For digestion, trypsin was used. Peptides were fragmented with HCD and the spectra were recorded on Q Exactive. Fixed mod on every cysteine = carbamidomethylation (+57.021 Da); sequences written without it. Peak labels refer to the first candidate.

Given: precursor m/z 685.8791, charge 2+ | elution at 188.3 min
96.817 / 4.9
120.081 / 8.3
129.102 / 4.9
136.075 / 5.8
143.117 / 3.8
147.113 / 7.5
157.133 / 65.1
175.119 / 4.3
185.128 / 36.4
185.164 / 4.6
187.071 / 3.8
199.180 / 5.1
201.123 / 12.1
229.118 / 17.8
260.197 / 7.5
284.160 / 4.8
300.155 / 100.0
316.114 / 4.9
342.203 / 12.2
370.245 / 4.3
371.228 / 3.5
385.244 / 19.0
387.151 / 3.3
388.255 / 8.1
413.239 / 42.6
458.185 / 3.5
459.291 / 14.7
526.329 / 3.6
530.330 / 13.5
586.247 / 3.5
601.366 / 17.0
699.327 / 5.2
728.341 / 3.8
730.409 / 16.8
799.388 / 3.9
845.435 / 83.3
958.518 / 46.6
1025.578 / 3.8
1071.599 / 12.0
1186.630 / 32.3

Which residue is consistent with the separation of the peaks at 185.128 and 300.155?
The separation is 115.027, consistent with aspartate (D) at residue mass 115.027.

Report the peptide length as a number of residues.
A total of 13 residues.

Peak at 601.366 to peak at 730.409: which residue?
They sit 129.043 apart, and that matches glutamate (E) (residue mass 129.043).

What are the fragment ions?
129.102: y1-H2O | 147.113: y1 | 157.133: a2 | 185.128: b2 | 201.123: internal-ID-CO | 229.118: internal-ID | 260.197: y2 | 300.155: b3 | 316.114: internal-DEA | 342.203: internal-IDL | 370.245: y3-H2O | 371.228: y3-NH3 | 385.244: a4 | 387.151: internal-DEAA | 388.255: y3 | 413.239: b4 | 459.291: y4 | 530.330: y5 | 601.366: y6 | 730.409: y7 | 845.435: y8 | 958.518: y9 | 1071.599: y10 | 1186.630: y11

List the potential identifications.
1. AIDLIDEAAAQLK [very strong]